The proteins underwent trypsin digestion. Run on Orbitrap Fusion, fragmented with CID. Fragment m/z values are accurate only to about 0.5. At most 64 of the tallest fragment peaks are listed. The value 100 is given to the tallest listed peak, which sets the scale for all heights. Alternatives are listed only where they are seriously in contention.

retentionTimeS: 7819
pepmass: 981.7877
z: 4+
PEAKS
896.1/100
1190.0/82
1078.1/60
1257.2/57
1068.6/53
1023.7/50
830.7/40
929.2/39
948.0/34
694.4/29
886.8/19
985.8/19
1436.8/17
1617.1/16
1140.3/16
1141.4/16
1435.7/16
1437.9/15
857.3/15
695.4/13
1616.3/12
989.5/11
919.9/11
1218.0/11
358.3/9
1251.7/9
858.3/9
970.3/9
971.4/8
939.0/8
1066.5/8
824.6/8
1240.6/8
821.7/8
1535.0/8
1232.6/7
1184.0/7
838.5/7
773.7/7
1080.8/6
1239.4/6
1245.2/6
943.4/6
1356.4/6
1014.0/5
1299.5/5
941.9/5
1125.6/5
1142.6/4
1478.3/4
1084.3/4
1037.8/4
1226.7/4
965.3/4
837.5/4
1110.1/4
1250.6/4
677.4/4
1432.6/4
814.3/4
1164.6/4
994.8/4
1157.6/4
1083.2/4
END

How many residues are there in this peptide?
30 residues in total.

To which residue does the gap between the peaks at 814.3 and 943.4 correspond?
Taking the difference yields 129.1, in agreement with glutamate (E), residue mass 129.0.

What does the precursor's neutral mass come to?
That works out to 3923.122 Da: (m/z − 1.00728) × 4.

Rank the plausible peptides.
[+229.1629]-QPTEEEASSK[+229.1629]EDSAPSK[+229.1629]PVVGIIYPPPEVR
How sure: high

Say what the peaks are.
694.4 (y6), 857.3 (y7), 970.3 (y8), 1140.3 (y10), 1435.7 (y13), 989.5 (y16++), 1068.6 (y18++), 1125.6 (y19++), 1190.0 (y20++), 358.3 (b1), 814.3 (b5), 943.4 (b6), 939.0 (b13++), 1245.2 (b17++), 830.7 (b17+++), 929.2 (b20+++), 948.0 (b21+++), 985.8 (b22+++), 1616.3 (b24++), 1218.0 (b28+++), 1084.3 (b8-NH3), 1014.0 (b15-H2O++), 695.4 (y6 isotope), 858.3 (y7 isotope), 1436.8 (y13 isotope)

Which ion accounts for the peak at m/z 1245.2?
That peak, m/z 1245.2, is b17++: the first 17 residues (QPTEEEASSKEDSAPSK), charge 2+.